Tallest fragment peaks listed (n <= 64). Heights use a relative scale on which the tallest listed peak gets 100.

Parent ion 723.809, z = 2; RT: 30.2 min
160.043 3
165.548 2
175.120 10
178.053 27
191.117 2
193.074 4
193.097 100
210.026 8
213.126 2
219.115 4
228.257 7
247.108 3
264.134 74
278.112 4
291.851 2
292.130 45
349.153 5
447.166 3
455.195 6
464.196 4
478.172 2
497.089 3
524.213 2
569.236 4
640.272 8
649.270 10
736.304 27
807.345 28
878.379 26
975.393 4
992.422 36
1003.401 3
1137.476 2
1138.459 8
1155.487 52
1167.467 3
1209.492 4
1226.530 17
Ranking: {"[Carbamidomethyl]-YAYNAASGQC[Carbamidomethyl]ER": "80%"}
Observed mass: 1445.603 Da
Assignments:
| m/z | ion |
|---|---|
| 175.120 | y1 |
| 464.196 | y3 |
| 649.270 | y5 |
| 736.304 | y6 |
| 807.345 | y7 |
| 878.379 | y8 |
| 992.422 | y9 |
| 1155.487 | y10 |
| 1226.530 | y11 |
| 292.130 | b2 |
| 455.195 | b3 |
| 569.236 | b4 |
| 640.272 | b5 |
| 447.166 | y3-NH3 |
| 975.393 | y9-NH3 |
| 1137.476 | y10-H2O |
| 1138.459 | y10-NH3 |
| 1209.492 | y11-NH3 |
| 193.097 | a1 |
| 264.134 | a2 |
| 278.112 | int. YN |
| 349.153 | int. AYN |

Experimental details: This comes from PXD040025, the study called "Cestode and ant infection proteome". The specimen is from Temnothorax nylanderi. Cleaved with trypsin. Acquired on Q Exactive HF with HCD.